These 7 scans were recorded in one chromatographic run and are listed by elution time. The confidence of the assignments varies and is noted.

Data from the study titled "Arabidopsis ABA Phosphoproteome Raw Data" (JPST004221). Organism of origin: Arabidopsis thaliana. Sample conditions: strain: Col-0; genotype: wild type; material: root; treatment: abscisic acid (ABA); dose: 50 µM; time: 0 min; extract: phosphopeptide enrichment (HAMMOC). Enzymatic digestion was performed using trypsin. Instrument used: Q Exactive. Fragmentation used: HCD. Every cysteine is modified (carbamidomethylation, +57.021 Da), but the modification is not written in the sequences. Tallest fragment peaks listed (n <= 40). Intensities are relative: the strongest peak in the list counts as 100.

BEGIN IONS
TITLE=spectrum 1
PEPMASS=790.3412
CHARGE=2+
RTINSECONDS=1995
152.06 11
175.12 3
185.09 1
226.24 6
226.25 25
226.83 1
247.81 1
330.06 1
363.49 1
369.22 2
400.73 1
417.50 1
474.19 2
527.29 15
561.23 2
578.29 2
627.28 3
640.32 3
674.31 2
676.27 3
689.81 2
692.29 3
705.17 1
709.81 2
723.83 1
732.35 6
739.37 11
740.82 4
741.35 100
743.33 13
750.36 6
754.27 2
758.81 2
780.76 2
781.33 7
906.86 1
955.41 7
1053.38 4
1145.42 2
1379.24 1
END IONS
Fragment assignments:
m/z 175.12: y1
m/z 369.22: y3
m/z 527.29: y5
m/z 739.37: y7
m/z 474.19: b4
m/z 561.23: b5
m/z 674.31: b6
m/z 1053.38: b9
m/z 640.32: y12-H3PO4²⁺
m/z 743.33: b7-H3PO4
m/z 955.41: b9-H3PO4
m/z 741.35: parent-H3PO4²⁺
m/z 781.33: parent-H2O²⁺
Candidate: SDRDSLS(+79.97)PDTGPPR, high

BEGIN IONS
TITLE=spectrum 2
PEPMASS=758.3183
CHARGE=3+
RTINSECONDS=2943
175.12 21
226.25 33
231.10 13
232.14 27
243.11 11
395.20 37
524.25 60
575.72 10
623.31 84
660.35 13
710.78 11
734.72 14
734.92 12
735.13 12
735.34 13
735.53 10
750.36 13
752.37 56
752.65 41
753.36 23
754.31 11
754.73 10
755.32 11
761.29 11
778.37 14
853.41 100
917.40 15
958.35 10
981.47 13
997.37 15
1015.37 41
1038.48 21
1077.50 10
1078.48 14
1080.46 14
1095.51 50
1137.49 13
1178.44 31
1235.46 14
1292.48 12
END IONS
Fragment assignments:
m/z 175.12: y1
m/z 232.14: y2
m/z 395.20: y3
m/z 524.25: y4
m/z 623.31: y5
m/z 853.41: y7
m/z 981.47: y8
m/z 1038.48: y9
m/z 1095.51: y10
m/z 958.35: b8
m/z 1015.37: b9
m/z 1178.44: b10
m/z 1235.46: b11
m/z 1292.48: b12
m/z 710.78: b13²⁺
m/z 761.29: b14²⁺
m/z 1077.50: y10-H2O
m/z 1078.48: y10-NH3
m/z 917.40: b9-H3PO4
m/z 997.37: b9-H2O
m/z 1080.46: b10-H3PO4
m/z 1137.49: b11-H3PO4
m/z 752.65: parent-NH3³⁺
m/z 231.10: internal TE
m/z 243.11: internal GGQ
Candidate: KPES(+79.97)EYGSGYGGQTEVEYGR, fairly high; or KPESEYGS(+79.97)GYGGQTEVEYGR, very low
The fragments leave the site open.

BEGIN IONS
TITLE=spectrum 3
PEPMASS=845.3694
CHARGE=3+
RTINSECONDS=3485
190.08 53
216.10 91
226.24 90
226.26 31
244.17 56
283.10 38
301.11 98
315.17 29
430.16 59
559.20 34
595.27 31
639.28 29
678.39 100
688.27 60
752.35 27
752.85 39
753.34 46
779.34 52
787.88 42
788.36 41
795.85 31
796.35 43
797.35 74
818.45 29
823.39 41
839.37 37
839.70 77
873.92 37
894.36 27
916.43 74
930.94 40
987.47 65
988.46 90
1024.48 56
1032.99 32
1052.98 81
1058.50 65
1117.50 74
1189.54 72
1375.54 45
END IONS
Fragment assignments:
m/z 244.17: y2
m/z 678.39: y6
m/z 916.43: y8
m/z 987.47: y9
m/z 1058.50: y10
m/z 1189.54: y11
m/z 595.27: y11²⁺
m/z 752.35: y15²⁺
m/z 787.88: y16²⁺
m/z 823.39: y17²⁺
m/z 873.92: y18²⁺
m/z 930.94: y19²⁺
m/z 988.46: y20²⁺
m/z 1052.98: y21²⁺
m/z 1117.50: y22²⁺
m/z 301.11: b3
m/z 430.16: b4
m/z 559.20: b5
m/z 818.45: y8-H3PO4
m/z 283.10: b3-H2O
m/z 839.37: parent-H2O³⁺
m/z 839.70: parent-NH3³⁺
m/z 216.10: internal NT
m/z 315.17: internal SGGI
m/z 752.85: y15²⁺ iso1
m/z 753.34: y15²⁺ iso2
Candidate: DGQEEDNTAASGGIMAAGT(+79.97)PVTHPK, fairly high

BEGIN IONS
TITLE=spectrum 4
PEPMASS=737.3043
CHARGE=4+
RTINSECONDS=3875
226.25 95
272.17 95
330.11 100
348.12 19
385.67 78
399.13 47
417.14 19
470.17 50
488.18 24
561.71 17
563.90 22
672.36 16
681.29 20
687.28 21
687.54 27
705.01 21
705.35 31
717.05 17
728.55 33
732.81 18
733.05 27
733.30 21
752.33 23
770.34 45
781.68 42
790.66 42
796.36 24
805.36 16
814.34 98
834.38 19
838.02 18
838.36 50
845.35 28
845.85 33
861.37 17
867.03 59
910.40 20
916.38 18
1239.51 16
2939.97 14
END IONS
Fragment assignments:
m/z 272.17: y2
m/z 770.34: y6
m/z 385.67: y6²⁺
m/z 561.71: y9²⁺
m/z 845.35: y14²⁺
m/z 563.90: y14³⁺
m/z 790.66: y21³⁺
m/z 814.34: y22³⁺
m/z 838.02: y23³⁺
m/z 867.03: y24³⁺
m/z 687.28: y25⁴⁺
m/z 348.12: b3
m/z 672.36: y6-H3PO4
m/z 752.33: y6-H2O
m/z 796.36: y14-H3PO4²⁺
m/z 330.11: b3-H2O
m/z 417.14: b4-H2O
m/z 488.18: b5-H2O
m/z 1239.51: b13-H2O
m/z 732.81: parent-H2O⁴⁺
m/z 733.05: parent-NH3⁴⁺
m/z 733.30: parent-NH3⁴⁺ iso1
m/z 838.36: y23³⁺ iso1
m/z 845.85: y14²⁺ iso1
Candidate: EAM(+15.99)SAASDGNHVAPPELMGQS(+79.97)PPHS(+79.97)PR, fairly high

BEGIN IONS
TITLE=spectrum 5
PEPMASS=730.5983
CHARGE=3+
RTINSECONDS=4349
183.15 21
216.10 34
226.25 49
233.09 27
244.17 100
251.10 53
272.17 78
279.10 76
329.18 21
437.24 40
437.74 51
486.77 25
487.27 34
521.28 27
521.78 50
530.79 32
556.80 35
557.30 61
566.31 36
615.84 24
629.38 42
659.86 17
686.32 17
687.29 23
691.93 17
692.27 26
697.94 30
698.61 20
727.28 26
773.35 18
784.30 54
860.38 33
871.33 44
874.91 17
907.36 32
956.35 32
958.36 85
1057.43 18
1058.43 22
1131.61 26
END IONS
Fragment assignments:
m/z 244.17: y2
m/z 956.35: y17²⁺
m/z 279.10: b2
m/z 727.28: y13-H3PO4²⁺
m/z 907.36: y17-H3PO4²⁺
m/z 251.10: a2
m/z 697.94: parent-H3PO4³⁺
Candidate: YDSSSVGS(+79.97)HGDMDDFS(+79.97)VPK, very low; or YDSSS(+79.97)VGSHGDMDDFS(+79.97)VPK, very low; or YDSSS(+79.97)VGS(+79.97)HGDMDDFSVPK, very low
The fragments leave the site open.

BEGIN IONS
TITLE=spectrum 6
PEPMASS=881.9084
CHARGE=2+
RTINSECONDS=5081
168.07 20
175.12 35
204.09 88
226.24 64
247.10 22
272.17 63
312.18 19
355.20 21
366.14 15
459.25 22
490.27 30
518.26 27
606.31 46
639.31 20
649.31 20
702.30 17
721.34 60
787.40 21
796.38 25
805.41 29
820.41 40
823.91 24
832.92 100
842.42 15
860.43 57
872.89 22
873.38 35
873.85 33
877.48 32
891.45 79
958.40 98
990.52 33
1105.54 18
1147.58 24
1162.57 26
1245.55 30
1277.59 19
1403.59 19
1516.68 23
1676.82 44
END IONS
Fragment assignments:
m/z 175.12: y1
m/z 272.17: y2
m/z 958.40: y8
m/z 1245.55: y11
m/z 518.26: b5
m/z 805.41: b8
m/z 860.43: y8-H3PO4
m/z 1147.58: y11-H3PO4
m/z 787.40: b8-H2O
m/z 490.27: a5
m/z 832.92: parent-H3PO4²⁺
m/z 355.20: internal PSGI
Candidate: YPSGISTVPFTSSS(+79.97)PR, medium; or YPSGISTVPFTS(+79.97)SSPR, very low; or YPSGISTVPFTSS(+79.97)SPR, very low
The fragments leave the site open.

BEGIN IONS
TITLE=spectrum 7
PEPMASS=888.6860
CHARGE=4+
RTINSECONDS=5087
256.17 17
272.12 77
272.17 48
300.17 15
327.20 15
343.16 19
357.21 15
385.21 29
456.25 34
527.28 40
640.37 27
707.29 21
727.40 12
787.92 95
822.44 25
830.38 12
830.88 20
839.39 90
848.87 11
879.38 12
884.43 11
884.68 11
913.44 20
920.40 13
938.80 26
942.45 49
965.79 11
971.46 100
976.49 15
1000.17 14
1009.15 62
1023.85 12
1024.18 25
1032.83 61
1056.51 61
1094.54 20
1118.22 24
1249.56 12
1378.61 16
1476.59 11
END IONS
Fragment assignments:
m/z 787.92: y15²⁺
m/z 913.44: y26³⁺
m/z 942.45: y27³⁺
m/z 971.46: y28³⁺
m/z 1009.15: y29³⁺
m/z 1032.83: y30³⁺
m/z 1056.51: y31³⁺
m/z 272.12: b3
m/z 385.21: b4
m/z 456.25: b5
m/z 527.28: b6
m/z 640.37: b7
m/z 727.40: b8
m/z 822.44: y16-H3PO4²⁺
m/z 357.21: a4
m/z 884.43: parent-NH3⁴⁺
m/z 256.17: internal ALA
m/z 327.20: internal ALAA
m/z 884.68: parent-NH3⁴⁺ iso1
Candidate: AEALAALSSAFNSSSSSTKS(+79.97)PPPPRPVGTSQASQR, medium